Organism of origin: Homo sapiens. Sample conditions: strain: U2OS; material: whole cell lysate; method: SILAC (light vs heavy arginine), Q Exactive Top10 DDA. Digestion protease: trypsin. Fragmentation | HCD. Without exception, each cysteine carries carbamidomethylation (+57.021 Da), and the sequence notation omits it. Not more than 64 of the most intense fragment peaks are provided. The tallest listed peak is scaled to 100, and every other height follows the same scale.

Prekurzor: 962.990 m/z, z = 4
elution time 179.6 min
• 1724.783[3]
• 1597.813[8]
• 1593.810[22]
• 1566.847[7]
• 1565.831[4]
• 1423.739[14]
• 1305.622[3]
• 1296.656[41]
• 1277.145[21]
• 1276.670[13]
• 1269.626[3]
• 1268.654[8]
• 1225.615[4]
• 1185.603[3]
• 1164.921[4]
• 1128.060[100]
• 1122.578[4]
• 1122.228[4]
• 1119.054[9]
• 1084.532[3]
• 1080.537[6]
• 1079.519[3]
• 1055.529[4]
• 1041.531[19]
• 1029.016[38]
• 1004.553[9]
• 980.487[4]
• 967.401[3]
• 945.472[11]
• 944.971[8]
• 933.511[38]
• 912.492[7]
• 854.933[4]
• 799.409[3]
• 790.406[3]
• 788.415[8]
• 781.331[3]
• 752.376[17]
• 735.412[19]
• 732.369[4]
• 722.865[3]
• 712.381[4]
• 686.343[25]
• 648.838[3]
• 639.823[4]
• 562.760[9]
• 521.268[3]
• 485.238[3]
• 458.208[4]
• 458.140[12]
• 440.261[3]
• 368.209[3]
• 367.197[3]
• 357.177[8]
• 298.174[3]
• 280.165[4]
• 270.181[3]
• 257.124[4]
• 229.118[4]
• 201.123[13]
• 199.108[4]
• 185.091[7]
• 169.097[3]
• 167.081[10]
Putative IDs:
* DLQQSIAREPSAPSIPTPAYQSSPAGGHAPTPPTPAPR with an M+1 precursor | probable
Mods: none; Chemical formula: C168H263N49O55; Share of listed intensity explained: 83%; Backbone bonds with an ion: 18 of 37; Source protein: Programmed cell death 6-interacting protein (PDCD6IP, Q8WUM4); Residues: 708-745; Protein's organism: Homo sapiens; Observed mass: 3847.931 Da (M+1 peak)
Fragment assignments: y23^2 = 1128.060 | b12 = 1296.656 | y9 = 933.511 | y21^2 = 1029.016 | y21^3 = 686.343 | b15 = 1593.810 | b9 = 1041.531 | y7 = 735.412 | y23^3 = 752.376 | y15 = 1423.739 | a2 = 201.123 | y19^2+i = 945.472 | internal PS-18 = 167.081 | y23-18^2 = 1119.054 | y10 = 1004.553 | y19^2 = 944.971 | b15-18^2 = 788.415 | b3 = 357.177 | a12 = 1268.654 | y17 = 1597.813 | internal PS = 185.091 | b8 = 912.492 | a15+i = 1566.847 | internal PSI-18 = 280.165 | y18-17^2 = 854.933 | y15^2 = 712.381 | a15 = 1565.831 | b12-18^2 = 639.823 | b2 = 229.118 | b14-17^2 = 732.369 | internal PT = 199.108 | y20^2 = 980.487 | internal QQ = 257.124 | b11 = 1225.615 | internal PSI = 298.174 | y17-18^2 = 790.406 | b9^2 = 521.268 | y22^2 = 1079.519 | y17^2 = 799.409 | b4 = 485.238 | internal AP = 169.097 | b12^2 = 648.838 | internal PTPA = 367.197 | y4 = 440.261 | y7^2 = 368.209